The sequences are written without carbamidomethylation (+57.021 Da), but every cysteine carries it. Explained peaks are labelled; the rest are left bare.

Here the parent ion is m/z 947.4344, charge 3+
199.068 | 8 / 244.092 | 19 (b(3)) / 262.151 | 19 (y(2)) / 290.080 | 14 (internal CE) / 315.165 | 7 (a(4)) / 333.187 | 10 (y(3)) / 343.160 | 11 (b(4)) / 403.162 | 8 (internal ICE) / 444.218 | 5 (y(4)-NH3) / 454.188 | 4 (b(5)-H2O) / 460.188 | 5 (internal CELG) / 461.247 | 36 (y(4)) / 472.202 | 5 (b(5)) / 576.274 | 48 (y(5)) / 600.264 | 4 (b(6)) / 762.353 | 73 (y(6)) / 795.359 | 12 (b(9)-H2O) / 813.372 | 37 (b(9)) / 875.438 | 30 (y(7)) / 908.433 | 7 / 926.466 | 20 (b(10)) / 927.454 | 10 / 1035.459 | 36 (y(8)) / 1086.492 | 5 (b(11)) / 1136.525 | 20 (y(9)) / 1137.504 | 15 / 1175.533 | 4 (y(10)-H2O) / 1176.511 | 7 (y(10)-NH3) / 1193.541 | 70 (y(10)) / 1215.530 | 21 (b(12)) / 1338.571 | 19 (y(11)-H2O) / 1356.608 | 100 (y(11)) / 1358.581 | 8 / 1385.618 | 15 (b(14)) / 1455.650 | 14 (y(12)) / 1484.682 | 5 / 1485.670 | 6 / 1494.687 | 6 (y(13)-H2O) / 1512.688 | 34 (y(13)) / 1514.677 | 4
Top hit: N[Deamidated]GAVEQGGVICELGVYGTCLWDQASR
How sure: 0.98
Competing matches: none found
Chemical formula: C120H186N34O42S2
Theoretical neutral mass: 2839.2905 Da
Mass error: -3.2 ppm
Bonds covered: 20 of 25
Source protein: Glutathione synthetase (SMACR_05364, A0A8S8ZJJ5)
Precursor neutral mass: 2839.281 Da

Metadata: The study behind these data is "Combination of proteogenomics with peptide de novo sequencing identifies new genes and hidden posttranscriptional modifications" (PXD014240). Sampled organism(s): Sordaria macrospora. Experimental condition: strain: R19027 (wild type); genotype: wild type; genome: PRJNA391581; material: mycelium; time: 7 days; medium: BMM liquid medium; method: trypsin digestion, pH 8. Proteolytic enzyme: trypsin.